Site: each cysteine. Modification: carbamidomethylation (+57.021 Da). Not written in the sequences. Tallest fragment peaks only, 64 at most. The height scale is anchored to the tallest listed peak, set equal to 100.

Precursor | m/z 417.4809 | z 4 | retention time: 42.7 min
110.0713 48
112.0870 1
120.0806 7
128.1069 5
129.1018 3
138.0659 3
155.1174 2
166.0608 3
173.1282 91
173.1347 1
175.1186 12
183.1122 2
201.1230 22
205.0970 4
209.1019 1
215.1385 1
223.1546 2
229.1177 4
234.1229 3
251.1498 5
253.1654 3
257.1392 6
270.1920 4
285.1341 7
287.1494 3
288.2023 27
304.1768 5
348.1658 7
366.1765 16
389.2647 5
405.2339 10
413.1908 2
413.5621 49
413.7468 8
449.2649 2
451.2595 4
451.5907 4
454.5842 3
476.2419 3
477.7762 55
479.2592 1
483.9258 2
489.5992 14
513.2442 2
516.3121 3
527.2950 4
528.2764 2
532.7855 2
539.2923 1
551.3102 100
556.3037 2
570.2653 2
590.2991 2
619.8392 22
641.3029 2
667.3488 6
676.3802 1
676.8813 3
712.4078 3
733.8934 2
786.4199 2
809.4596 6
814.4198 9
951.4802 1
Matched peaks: 175.1186 (y1), 288.2023 (y2), 516.3121 (y4), 413.7468 (y7++), 449.2649 (y8++), 477.7762 (y9++), 551.3102 (y10++), 619.8392 (y11++), 413.5621 (y11+++), 676.3802 (y12++), 451.2595 (y12+++), 733.8934 (y13++), 489.5992 (y13+++), 527.2950 (y14+++), 201.1230 (b2), 270.1920 (y2-H2O), 712.4078 (y6-NH3), 809.4596 (y7-NH3), 405.2339 (y7-NH3++), 183.1122 (b2-H2O), 173.1282 (a2), 556.3037 (precursor+++), 205.0970 (int. FG), 223.1546 (int. LH-CO), 229.1177 (int. LD), 251.1498 (int. LH), 257.1392 (int. HF-CO), 285.1341 (int. HF), 366.1765 (int. DLH), 413.1908 (int. HFGA), 479.2592 (int. LDLH), 513.2442 (int. DLHF), 539.2923 (int. PGRVE), 110.0713 (Imm-H), 112.0870 (Imm-R-NH3), 120.0806 (Imm-F), 451.5907 (y12+++ 13C)
Rank 1: SLDLHFGAPGRVELR
Assignment confidence: 99%
Not ruled out: nothing close
Modified residues: none
Formula: C74H119N23O21
Theoretical neutral mass: 1665.8951 Da
Precursor mass error: -0.4 ppm
Backbone bonds with an ion: 11 of 14
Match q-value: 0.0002

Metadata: Organism: Homo sapiens. Sample details: material: right atrium biopsy; clinical group: mitral valve regurgitation; fraction: 2. The peptides result from digestion with trypsin. Peptides were fragmented with HCD and the spectra were recorded on Q Exactive.